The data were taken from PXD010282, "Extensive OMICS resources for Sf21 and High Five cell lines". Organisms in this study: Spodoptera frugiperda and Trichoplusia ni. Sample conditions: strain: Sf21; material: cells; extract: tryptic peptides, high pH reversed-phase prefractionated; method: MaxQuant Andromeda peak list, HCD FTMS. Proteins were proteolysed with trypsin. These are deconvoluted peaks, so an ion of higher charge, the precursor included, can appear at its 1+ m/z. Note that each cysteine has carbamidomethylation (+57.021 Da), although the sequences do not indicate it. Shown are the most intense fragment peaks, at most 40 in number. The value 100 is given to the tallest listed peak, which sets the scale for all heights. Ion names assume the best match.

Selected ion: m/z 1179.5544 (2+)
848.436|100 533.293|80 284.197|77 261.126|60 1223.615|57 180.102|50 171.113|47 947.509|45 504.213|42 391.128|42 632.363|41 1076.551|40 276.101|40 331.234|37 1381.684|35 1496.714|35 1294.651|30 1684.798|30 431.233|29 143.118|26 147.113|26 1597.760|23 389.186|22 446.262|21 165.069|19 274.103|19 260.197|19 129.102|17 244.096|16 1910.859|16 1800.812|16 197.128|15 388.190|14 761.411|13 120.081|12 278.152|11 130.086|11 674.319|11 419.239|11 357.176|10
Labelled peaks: 147.113 (y1 +K), 260.197 (y2 +L), 331.234 (y3 +A), 446.262 (y4 +D), 533.293 (y5 +S), 632.363 (y6 +V), 761.411 (y7 +E), 848.436 (y8 +S), 947.509 (y9 +V), 1076.551 (y10 +E), 1223.615 (y11 +F), 1294.651 (y12 +A), 1381.684 (y13 +S), 1496.714 (y14 +D), 1597.760 (y15 +T), 1684.798 (y16 +S), 171.113 (b2 +AV), 284.197 (b3 +L), 431.233 (b4 +M(ox)), 674.319 (b6 +QD), 129.102 (y1-H2O), 130.086 (y1-NH3), 1910.859 (y18-NH3), 143.118 (a2), 261.126 (int(LM(ox))), 274.103 (int(DSA)), 276.101 (int(M(ox)Q)), 389.186 (int(LM(ox)Q)), 391.128 (int(M(ox)QD)), 504.213 (int(LM(ox)QD)), 120.081 (immonium F)
Possible sequences:
1. AVLM(ox)QDSTDSAFEVSEVSDALK, probability 0.99
Elemental formula: C99H160N24O40S
Theoretical neutral mass: 2357.0944 Da
Precursor mass error: -0.1 ppm
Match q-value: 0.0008
Order not shown by the fragments: A1-V2, Q5-D6